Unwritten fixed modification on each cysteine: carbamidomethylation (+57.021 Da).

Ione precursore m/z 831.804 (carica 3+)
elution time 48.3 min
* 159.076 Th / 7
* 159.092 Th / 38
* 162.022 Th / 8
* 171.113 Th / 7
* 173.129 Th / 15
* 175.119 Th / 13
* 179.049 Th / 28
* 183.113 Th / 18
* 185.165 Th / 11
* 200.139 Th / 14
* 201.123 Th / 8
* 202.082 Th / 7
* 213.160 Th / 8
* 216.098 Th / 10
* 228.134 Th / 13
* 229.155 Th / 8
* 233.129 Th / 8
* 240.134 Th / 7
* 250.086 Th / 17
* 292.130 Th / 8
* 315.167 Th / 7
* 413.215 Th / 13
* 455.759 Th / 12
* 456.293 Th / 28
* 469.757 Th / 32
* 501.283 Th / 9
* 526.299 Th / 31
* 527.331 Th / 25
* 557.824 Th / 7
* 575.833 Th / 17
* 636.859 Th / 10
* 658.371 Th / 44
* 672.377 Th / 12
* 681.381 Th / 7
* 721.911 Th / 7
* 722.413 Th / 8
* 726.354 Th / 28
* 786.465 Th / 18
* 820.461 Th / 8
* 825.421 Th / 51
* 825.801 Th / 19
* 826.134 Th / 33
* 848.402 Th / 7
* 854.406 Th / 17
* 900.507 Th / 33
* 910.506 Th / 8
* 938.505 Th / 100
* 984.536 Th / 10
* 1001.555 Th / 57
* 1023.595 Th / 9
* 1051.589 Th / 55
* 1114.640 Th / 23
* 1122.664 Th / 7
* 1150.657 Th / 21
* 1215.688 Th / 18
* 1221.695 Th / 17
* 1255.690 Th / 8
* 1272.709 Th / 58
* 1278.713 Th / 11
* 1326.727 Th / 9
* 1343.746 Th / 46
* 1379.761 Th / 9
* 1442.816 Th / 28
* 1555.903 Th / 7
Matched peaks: 159.076 b2, 171.113 int VA, 175.119 y1, 185.165 int VI-CO, 213.160 int VI, 216.098 int TN, 228.134 a3, 240.134 int APA, 413.215 b8(2+), 456.293 y4, 469.757 b9(2+), 501.283 y9(2+), 526.299 b10(2+), 527.331 y5, 557.824 y10(2+), 575.833 b11(2+), 636.859 y12(2+), 658.371 y6, 672.377 y13(2+), 681.381 b14-H2O(2+), 721.911 y14(2+), 722.413 y14(2+) isotope, 726.354 b7, 786.465 y7, 825.421 b8, 825.801 prec-H2O(3+), 826.134 prec-NH3(3+), 900.507 y8, 910.506 a9, 938.505 b9, 984.536 y9-NH3, 1001.555 y9, 1023.595 a10, 1051.589 b10, 1114.640 y10, 1122.664 a11, 1150.657 b11, 1215.688 y11, 1221.695 b12, 1255.690 y12-NH3, 1272.709 y12, 1278.713 b13, 1326.727 y13-NH3, 1343.746 y13, 1379.761 b14, 1442.816 y14, 1555.903 y15
Proposed sequence: ASPRQADVIIVAGTLTNKMAPALR
Assignment confidence: very strong
Not ruled out: none
Mods: none
Elemental formula: C108H189N33O32S
Matched intensity: 82%
Backbone bonds with an ion: 16 of 23
Protein: Probable NADH dehydrogenase [ubiquinone] iron-sulfur protein 7, mitochondrial (ND-20, Q9VXK7)
Position in protein: 120-143

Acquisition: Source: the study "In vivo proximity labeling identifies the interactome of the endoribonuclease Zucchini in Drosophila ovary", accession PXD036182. Derived from Drosophila melanogaster. TurboID proximity labeling in Drosophila ovaries was used to map the proximal proteome of the piRNA biogenesis endoribonuclease Zucchini (Zuc). Biotinylated peptides from ovaries expressing Zuc-TurboID were compared with a control TurboID construct, here a nuclear export signal (NES) TurboID. Experimental condition: material: ovary; genotype: transgenic Zucchini-TurboID; treatment: bait: Zucchini-TurboID; extract: streptavidin-enriched biotinylated peptides. Proteins were digested with trypsin. How were the spectra acquired? On Orbitrap Eclipse, using HCD.